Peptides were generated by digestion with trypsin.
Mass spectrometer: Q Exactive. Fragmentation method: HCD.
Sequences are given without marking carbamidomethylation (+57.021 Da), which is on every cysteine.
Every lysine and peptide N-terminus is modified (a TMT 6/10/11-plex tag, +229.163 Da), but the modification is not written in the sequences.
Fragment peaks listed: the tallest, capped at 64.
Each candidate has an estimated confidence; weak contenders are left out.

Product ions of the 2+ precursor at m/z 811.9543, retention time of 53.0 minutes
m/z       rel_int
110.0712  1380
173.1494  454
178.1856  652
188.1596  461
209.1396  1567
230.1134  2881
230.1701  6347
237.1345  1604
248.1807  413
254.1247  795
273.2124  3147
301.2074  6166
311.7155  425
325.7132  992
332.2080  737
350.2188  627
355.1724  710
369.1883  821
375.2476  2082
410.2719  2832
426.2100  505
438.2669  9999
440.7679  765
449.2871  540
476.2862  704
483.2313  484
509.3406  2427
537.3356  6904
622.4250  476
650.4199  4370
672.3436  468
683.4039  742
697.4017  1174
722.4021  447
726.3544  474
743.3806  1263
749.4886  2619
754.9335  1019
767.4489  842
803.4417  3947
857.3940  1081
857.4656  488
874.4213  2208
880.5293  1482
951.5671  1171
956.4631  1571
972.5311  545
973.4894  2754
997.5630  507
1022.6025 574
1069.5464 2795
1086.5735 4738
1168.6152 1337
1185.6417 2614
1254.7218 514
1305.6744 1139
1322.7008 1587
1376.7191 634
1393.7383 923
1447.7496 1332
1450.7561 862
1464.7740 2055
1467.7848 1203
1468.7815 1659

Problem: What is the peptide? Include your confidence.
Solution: AHVIVMAATNRPN
Estimated probability: 0.99

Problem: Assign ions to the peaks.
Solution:
m/z 110.07: imm(H)
m/z 209.14: internal HV-CO
m/z 230.11: y2+
m/z 230.17: tag ion
m/z 237.13: internal HV
m/z 273.21: a1+
m/z 301.21: b1+
m/z 350.22: internal HVI
m/z 369.19: y3-NH3+
m/z 410.27: a2+
m/z 438.27: b2+
m/z 440.77: b6++
m/z 449.29: internal HVIV
m/z 476.29: b7++
m/z 483.23: y4-NH3+
m/z 509.34: a3+
m/z 537.34: b3+
m/z 622.43: a4+
m/z 650.42: b4+
m/z 672.34: y6+
m/z 697.40: b11++
m/z 726.35: y7-NH3+
m/z 743.38: y7+
m/z 749.49: b5+
m/z 803.44: prec-NH3++
m/z 857.39: y8-NH3+
m/z 874.42: y8+
m/z 880.53: b6+
m/z 951.57: b7+
m/z 956.46: y9-NH3+
m/z 973.49: y9+
m/z 1022.60: b8+
m/z 1069.55: y10-NH3+
m/z 1086.57: y10+
m/z 1168.62: y11-NH3+
m/z 1185.64: y11+
m/z 1305.67: y12-NH3+
m/z 1322.70: y12+

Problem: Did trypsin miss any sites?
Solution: No.

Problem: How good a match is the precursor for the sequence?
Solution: Calculated m/z 811.9535 implies an error of +0.9 ppm.

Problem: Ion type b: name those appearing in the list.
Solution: b1, b2, b3, b4, b5, b6, b7, b8 and b11.

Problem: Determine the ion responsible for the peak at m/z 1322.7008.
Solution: m/z 1322.7008 is assigned as y12+, that is, the last 12 residues (HVIVMAATNRPN), charge 1+.